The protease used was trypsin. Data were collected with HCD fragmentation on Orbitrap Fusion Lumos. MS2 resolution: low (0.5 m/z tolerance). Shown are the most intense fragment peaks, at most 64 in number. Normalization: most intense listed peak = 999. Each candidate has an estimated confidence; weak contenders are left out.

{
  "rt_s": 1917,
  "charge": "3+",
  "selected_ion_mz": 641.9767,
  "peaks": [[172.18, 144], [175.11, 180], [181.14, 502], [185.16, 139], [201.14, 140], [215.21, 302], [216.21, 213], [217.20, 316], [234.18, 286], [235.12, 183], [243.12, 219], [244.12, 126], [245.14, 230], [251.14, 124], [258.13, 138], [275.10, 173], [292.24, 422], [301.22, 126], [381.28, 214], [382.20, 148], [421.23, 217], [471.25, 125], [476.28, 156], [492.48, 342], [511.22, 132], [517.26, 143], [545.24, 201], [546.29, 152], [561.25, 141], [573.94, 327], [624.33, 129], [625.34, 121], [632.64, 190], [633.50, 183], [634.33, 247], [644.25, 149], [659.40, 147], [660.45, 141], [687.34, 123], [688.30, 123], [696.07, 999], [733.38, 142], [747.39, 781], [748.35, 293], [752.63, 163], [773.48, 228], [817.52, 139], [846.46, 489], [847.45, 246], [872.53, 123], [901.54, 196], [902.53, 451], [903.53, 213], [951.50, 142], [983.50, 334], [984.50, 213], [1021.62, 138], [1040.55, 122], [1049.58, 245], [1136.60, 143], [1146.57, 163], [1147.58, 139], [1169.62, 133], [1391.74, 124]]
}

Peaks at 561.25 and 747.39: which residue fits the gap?
A difference of 186.14 is observed; it matches tryptophan (W), residue mass 186.08.

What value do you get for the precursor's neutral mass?
1922.908 Da, obtained as 3 × (m/z − 1.00728).

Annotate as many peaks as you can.
175.11 (y1), 561.25 (y5), 747.39 (y6), 846.46 (y7), 983.50 (y8), 492.48 (y8++), 1146.57 (y9), 573.94 (y9++), 696.07 (y11++), 752.63 (y12++), 545.24 (y13+++), 292.24 (b2), 421.23 (b3), 471.25 (b7++), 275.10 (b2-NH3), 517.26 (b4-NH3), 748.35 (y6 isotope), 847.45 (y7 isotope), 984.50 (y8 isotope), 1147.58 (y9 isotope)

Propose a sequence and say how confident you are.
YQEIPFYHVWNGSQR (0.99)